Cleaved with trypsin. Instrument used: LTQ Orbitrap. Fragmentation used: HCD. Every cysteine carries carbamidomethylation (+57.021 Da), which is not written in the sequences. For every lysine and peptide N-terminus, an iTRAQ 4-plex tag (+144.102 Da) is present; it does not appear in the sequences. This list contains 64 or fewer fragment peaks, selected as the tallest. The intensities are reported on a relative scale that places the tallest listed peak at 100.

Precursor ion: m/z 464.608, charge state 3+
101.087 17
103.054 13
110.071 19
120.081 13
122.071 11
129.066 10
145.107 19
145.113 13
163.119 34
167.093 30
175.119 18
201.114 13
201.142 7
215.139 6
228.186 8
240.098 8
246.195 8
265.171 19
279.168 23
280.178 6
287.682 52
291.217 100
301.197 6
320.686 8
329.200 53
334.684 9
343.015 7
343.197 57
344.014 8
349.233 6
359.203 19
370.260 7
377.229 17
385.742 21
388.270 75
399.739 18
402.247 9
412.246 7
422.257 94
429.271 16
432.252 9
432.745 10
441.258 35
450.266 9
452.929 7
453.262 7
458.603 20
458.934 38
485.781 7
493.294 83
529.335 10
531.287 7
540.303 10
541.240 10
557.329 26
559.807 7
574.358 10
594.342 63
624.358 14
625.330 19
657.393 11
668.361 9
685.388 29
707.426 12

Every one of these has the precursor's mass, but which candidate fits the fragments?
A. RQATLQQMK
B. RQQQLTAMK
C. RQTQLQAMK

B, RQQQLTAMK. Ion types: b and y; matched: 5 for A, 14 for B and 7 for C.

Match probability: 99%
Identified fragments:
215.139 → b2++
279.168 → b3++
291.217 → y1+
334.684 → b4-NH3++
343.197 → b4++
399.739 → b5++
412.246 → b2-NH3+
422.257 → y2+
429.271 → b2+
441.258 → b6-H2O++
450.266 → b6++
458.603 → precursor-H2O+++
458.934 → precursor-NH3+++
485.781 → b7++
493.294 → y3+
529.335 → a3+
540.303 → b3-NH3+
557.329 → b3+
594.342 → y4+
657.393 → a4+
668.361 → b4-NH3+
685.388 → b4+
707.426 → y5+